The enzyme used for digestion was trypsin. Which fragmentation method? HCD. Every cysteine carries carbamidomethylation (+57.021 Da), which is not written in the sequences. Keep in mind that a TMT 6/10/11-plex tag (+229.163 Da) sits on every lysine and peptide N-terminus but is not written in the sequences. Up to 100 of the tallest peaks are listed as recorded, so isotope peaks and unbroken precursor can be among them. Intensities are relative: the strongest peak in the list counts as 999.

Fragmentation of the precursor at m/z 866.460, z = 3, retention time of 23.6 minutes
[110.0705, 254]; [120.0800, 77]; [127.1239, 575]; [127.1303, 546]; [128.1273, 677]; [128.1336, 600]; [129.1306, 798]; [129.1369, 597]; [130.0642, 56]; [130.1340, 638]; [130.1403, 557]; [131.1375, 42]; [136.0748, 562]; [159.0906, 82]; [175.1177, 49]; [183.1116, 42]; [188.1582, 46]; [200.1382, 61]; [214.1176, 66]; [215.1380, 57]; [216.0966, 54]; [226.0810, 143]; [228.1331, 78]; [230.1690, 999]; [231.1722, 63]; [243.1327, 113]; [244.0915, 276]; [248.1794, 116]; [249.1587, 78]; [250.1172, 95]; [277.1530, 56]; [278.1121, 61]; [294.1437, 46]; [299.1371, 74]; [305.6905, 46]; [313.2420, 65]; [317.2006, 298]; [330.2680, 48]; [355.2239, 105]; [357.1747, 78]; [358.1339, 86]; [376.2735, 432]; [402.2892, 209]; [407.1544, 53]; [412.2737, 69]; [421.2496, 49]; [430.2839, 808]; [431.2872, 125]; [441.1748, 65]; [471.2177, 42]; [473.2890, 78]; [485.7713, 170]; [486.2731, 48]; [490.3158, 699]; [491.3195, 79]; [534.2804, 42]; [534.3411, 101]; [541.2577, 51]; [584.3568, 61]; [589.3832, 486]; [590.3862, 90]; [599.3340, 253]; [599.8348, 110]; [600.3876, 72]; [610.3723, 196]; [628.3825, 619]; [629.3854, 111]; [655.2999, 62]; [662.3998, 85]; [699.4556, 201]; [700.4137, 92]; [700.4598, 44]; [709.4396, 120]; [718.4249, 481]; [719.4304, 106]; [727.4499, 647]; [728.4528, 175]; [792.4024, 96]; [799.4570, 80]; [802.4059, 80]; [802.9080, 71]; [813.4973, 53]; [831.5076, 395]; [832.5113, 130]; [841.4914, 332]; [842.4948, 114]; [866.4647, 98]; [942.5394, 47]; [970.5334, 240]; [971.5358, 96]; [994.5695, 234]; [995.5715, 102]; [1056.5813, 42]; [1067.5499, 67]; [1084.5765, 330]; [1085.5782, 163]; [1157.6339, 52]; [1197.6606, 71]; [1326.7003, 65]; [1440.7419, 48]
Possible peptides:
* SIPTVNENLENYYLEVNK	very high, 99%
Molecular formula: C111[13C]8H187N25[15N]2O37
Theoretical neutral mass: 2596.3790 Da
Intensity explained: 88%
Observed mass: 2596.358 Da
Stretches of unproven order: P3-T4
Fragment assignments: 376.2735 -> y1; 490.3158 -> y2; 589.3832 -> y3; 718.4249 -> y4; 831.5076 -> y5; 994.5695 -> y6; 1157.6339 -> y7; 317.2006 -> b1; 430.2839 -> b2; 628.3825 -> b4; 727.4499 -> b5; 841.4914 -> b6; 970.5334 -> b7; 1084.5765 -> b8; 1197.6606 -> b9; 1326.7003 -> b10; 1440.7419 -> b11; 473.2890 -> y2-17; 700.4137 -> y4-18; 813.4973 -> y5-18; 412.2737 -> b2-18; 610.3723 -> b4-18; 709.4396 -> b5-18; 1067.5499 -> b8-17; 402.2892 -> a2; 600.3876 -> a4; 699.4556 -> a5; 942.5394 -> a7; 1056.5813 -> a8; 866.4647 -> parent^3; 200.1382 -> internal-NL-28; 214.1176 -> internal-VN; 215.1380 -> internal-LE-28; 216.0966 -> internal-NE-28; 226.0810 -> internal-NE-18; 228.1331 -> internal-NL; 243.1327 -> internal-LE; 244.0915 -> internal-NE; 249.1587 -> internal-YL-28; 250.1172 -> internal-NY-28; 277.1530 -> internal-YL; 278.1121 -> internal-NY; 357.1747 -> internal-ENL; 358.1339 -> internal-NEN; 407.1544 -> internal-ENY; 441.1748 -> internal-NYY; 471.2177 -> internal-NENL; 541.2577 -> internal-PTVNE; 655.2999 -> internal-PTVNEN; 136.0748 -> Y immonium; 230.1690 -> intact tag; 127.1239 -> reporter; 127.1303 -> reporter; 128.1273 -> reporter; 128.1336 -> reporter; 129.1306 -> reporter; 129.1369 -> reporter; 130.1340 -> reporter; 130.1403 -> reporter; 131.1375 -> reporter; 231.1722 -> intact tag 13C; 431.2872 -> b2 13C; 491.3195 -> y2 13C; 590.3862 -> y3 13C; 629.3854 -> b4 13C; 700.4598 -> a5 13C; 719.4304 -> y4 13C; 728.4528 -> b5 13C; 832.5113 -> y5 13C; 842.4948 -> b6 13C; 971.5358 -> b7 13C; 995.5715 -> y6 13C; 1085.5782 -> b8 13C